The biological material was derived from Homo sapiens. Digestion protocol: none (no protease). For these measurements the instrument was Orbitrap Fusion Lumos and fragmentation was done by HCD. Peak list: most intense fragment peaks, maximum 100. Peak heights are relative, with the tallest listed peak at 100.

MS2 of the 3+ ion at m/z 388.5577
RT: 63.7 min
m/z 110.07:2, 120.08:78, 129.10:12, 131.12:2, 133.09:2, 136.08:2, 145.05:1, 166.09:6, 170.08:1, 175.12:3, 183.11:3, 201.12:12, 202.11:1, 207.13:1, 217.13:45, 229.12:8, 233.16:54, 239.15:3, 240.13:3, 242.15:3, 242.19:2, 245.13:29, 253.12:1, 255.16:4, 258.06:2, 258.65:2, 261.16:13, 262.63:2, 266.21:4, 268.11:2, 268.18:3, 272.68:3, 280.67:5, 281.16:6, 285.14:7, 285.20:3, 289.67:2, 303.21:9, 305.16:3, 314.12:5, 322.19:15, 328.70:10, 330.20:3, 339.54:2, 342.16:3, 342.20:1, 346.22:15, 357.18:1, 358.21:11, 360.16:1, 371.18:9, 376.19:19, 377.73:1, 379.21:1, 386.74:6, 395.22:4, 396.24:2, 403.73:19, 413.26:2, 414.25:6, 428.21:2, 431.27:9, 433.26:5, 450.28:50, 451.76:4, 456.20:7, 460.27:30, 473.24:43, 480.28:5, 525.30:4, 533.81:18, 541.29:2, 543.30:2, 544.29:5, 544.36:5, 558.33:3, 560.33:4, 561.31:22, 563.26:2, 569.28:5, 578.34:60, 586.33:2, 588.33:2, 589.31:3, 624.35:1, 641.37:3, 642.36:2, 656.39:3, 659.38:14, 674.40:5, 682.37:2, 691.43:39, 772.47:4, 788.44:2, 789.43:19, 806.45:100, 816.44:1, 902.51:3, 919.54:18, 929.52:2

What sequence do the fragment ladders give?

Precursor m/z = 388.5577, charge = 3+, neutral mass = 1162.651 Da.

y series, C-terminal end first, starting from the mass of water plus a proton (19.018):
y1 166.09: +147.07 = F
y2 322.19: +156.10 = R
y3 450.28: +128.09 = K
y4 578.34: +128.06 = Q
y5 691.43: +113.09 = L/I
y6 806.45: +115.02 = D
y7 919.54: +113.09 = L/I
Step from the last y ion to MH+: 244.12 = a gap that could be F + P, or L/I + M

Series: b; read from: N-terminus; start: a proton (1.007):
b2 245.13: +244.12 = a gap that could be F + P, or L/I + M
b3 358.21: +113.08 = L/I
b4 473.24: +115.03 = D
b5 586.33: +113.09 = L/I

What the steps support is {244.12}LDLQKRF; they leave the rest open. Any L could be I.

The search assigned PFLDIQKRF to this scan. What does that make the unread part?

Gap 244.12 -> PF (244.121)
Its calculated mass is 1162.650 Da, and the precursor gives 1162.651.

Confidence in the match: secure
Peaks accounted for: {"y(6)": 806.45, "imm(F)": 120.08, "y(4)": 578.34, "int. FL-28": 233.16, "y(3)": 450.28, "a(2)": 217.13, "b(4)": 473.24, "y(5)": 691.43, "y(7)^2+": 460.27, "b(2)": 245.13, "y(4)-17": 561.31, "int. FLD": 376.19, "y(6)-17": 789.43, "y(6)^2+": 403.73, "y(8)^2+": 533.81, "y(7)": 919.54, "y(5)^2+": 346.22, "y(2)": 322.19, "int. FL": 261.16, "int. LD-28": 201.12, "b(3)": 358.21, "int. LD": 229.12, "y(4)-17^2+": 281.16, "y(1)": 166.09, "y(3)-17": 433.26, "y(5)-17": 674.40, "y(7)-17^2+": 451.76, "y(8)-17^2+": 525.30, "y(6)-17^2+": 395.22, "y(4)-18": 560.33, "y(7)-17": 902.51, "int. KR": 285.20, "int. IQ": 242.15, "y(2)-17": 305.16, "a(5)": 558.33, "int. QKR": 413.26, "b(5)": 586.33, "y(4)^2+": 289.67, "y(6)-18": 788.44, "int. DIQ": 357.18, "int. LDI": 342.20}